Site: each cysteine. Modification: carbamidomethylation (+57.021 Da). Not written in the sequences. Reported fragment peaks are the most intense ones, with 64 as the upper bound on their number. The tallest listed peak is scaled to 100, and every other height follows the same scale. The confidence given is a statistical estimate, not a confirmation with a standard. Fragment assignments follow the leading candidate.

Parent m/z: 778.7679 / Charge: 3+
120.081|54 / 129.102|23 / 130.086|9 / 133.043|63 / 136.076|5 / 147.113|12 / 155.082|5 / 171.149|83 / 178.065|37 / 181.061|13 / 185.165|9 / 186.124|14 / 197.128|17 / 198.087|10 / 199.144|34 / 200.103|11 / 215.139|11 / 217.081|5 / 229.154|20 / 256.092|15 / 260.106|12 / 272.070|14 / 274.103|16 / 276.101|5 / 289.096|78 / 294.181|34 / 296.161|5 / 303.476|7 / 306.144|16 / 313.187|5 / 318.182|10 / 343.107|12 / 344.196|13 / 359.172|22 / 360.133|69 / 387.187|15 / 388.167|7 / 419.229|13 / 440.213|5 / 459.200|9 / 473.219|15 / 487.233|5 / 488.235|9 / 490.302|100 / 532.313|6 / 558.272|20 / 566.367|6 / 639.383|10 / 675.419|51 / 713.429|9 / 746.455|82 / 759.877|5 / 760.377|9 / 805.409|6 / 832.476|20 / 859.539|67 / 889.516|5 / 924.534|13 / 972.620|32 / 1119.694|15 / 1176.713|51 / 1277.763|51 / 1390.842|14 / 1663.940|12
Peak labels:
- 147.113: y1 +K
- 294.181: y2 +F
- 197.128: y3^2+ +V
- 490.302: y4 +P
- 675.419: y6 +GK
- 746.455: y7 +A
- 859.539: y8 +L
- 972.620: y9 +L
- 1119.694: y10 +F
- 1176.713: y11 +G
- 1277.763: y12 +T
- 639.383: y12^2+
- 1390.842: y13 +I
- 1663.940: y16 +GSE
- 832.476: y16^2+
- 924.534: y18^2+ +AL
- 199.144: b2 +VV
- 359.172: b3 +C
- 487.233: b4 +Q
- 558.272: b5 +A
- 129.102: y1-H2O
- 130.086: y1-NH3
- 171.149: a2
- 186.124: internal GK
- 200.103: internal QA
- 215.139: internal IT
- 217.081: internal SE
- 256.092: internal GSE-H2O
- 260.106: internal VC
- 274.103: internal GSE
- 289.096: internal CQ
- 306.144: internal TGF
- 313.187: internal QAL
- 318.182: internal GFL
- 344.196: internal PVF
- 360.133: internal CQA
- 387.187: internal LGSE
- 388.167: internal VCQ
- 419.229: internal ITGF
- 459.200: internal VCQA
- 473.219: internal CQAL
- 120.081: imm F
- 133.043: imm C(cam)
Likeliest peptide: VVCQALGSEITGFLLAGKPVFK (prob. 0.99)
Molecular formula: C108H176N26O29S | Precursor error: +0.1 ppm | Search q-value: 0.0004 | Protein match: Secretoglobin family 1D member 1 (SCGB1D1, O95968) | Termini: one end was not made by the enzyme

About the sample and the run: The sample under study is from Homo sapiens. Conditions of this sample: material: sputum. Enzymatic digestion was performed using trypsin. Measurements were performed with Q Exactive HF as the instrument.